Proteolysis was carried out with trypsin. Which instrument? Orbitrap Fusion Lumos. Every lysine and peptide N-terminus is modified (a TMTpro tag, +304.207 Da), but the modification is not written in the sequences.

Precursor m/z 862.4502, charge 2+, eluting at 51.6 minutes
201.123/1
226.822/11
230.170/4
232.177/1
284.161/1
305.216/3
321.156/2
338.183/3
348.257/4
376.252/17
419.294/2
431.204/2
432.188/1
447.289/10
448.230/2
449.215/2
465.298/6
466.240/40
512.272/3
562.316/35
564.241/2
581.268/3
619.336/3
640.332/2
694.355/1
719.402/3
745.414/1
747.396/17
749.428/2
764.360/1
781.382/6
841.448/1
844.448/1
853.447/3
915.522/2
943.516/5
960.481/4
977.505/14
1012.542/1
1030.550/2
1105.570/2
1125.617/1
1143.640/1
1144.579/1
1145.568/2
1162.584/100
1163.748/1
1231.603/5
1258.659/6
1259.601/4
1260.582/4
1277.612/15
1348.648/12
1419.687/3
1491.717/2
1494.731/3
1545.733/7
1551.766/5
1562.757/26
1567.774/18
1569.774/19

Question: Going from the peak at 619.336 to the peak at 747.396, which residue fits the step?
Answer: Gap: 128.060 | Match: glutamine (Q) | Residue mass: 128.059

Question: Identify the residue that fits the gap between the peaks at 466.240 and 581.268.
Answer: The distance between the peaks is 115.028, which fits the residue mass of aspartate (D), 115.027.

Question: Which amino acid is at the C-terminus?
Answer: It is arginine (R).

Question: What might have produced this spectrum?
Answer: AAN(deam)GQPVSLDQYR (prob. 0.99)

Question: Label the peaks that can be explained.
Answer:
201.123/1 int. SL
226.822/11 unassigned
230.170/4 unassigned
232.177/1 unassigned
284.161/1 int. PVS
305.216/3 tag ion
321.156/2 y2-NH3
338.183/3 y2
348.257/4 a1
376.252/17 b1
419.294/2 a2
431.204/2 unassigned
432.188/1 unassigned
447.289/10 b2
448.230/2 y3-H2O
449.215/2 y3-NH3
465.298/6 unassigned
466.240/40 y3
512.272/3 int. PVSLD
562.316/35 b3
564.241/2 y4-NH3
581.268/3 y4
619.336/3 b4
640.332/2 int. PVSLDQ
694.355/1 y5
719.402/3 a5
745.414/1 unassigned
747.396/17 b5
749.428/2 unassigned
764.360/1 y6-NH3
781.382/6 y6
841.448/1 unassigned
844.448/1 b6
853.447/3 precursor-H2O^2+
915.522/2 a7
943.516/5 b7
960.481/4 y8-NH3
977.505/14 y8
1012.542/1 b8-H2O
1030.550/2 b8
1105.570/2 y9
1125.617/1 b9-H2O
1143.640/1 b9
1144.579/1 y10-H2O
1145.568/2 y10-NH3
1162.584/100 y10
1163.748/1 unassigned
1231.603/5 unassigned
1258.659/6 b10
1259.601/4 y11-H2O
1260.582/4 y11-NH3
1277.612/15 y11
1348.648/12 y12
1419.687/3 unassigned
1491.717/2 unassigned
1494.731/3 unassigned
1545.733/7 unassigned
1551.766/5 unassigned
1562.757/26 unassigned
1567.774/18 unassigned
1569.774/19 unassigned

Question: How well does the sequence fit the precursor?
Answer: The m/z should be 862.4504 in theory, so the error is -0.2 ppm.

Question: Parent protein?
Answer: Glutathione peroxidase (B9G79_15750, A0A1Z3NBU9), residues 12 to 24.